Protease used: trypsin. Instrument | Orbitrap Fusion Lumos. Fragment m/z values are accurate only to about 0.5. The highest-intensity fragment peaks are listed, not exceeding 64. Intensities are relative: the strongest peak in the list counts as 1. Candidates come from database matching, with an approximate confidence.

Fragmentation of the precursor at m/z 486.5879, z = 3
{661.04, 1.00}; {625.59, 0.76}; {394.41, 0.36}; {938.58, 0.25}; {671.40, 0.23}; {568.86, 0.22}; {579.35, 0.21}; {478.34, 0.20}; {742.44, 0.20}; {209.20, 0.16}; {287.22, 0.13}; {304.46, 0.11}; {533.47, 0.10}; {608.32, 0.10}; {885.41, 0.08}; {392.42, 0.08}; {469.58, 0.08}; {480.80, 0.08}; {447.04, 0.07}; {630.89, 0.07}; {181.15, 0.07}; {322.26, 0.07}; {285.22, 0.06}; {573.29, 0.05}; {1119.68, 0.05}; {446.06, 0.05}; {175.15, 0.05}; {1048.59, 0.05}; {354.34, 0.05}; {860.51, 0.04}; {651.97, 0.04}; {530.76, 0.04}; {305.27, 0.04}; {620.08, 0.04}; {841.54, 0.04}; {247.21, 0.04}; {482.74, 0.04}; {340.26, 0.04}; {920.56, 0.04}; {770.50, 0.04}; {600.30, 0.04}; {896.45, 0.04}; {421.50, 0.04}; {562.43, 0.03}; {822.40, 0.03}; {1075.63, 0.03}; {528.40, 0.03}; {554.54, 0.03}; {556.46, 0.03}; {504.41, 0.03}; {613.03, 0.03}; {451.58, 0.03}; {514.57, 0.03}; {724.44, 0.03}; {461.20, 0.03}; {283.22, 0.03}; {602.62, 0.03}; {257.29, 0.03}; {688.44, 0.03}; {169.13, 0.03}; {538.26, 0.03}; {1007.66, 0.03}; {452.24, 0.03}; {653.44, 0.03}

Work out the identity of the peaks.
175.15 = y1 +R, 287.22 = y4^2 +ELR, 688.44 = y5 +D, 394.41 = y6^2 +V, 533.47 = y8^2 +YD, 568.86 = y9^2 +A, 625.59 = y10^2 +L, 661.04 = y11^2 +A, 209.20 = b2 +HA, 322.26 = b3 +L, 671.40 = b6 +AYD, 885.41 = b8 +VD, 1048.59 = y8-NH3, 181.15 = a2, 742.44 = a7

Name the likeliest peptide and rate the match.
HALAYDVDELRR
ID confidence: 0.99
Alternatives: none

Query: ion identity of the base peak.
m/z 661.04 is identified as y11^2, representing the last 11 residues (ALAYDVDELRR), charge 2+.

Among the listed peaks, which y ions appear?
y1, y4, y5, y6, y8, y9, y10 and y11.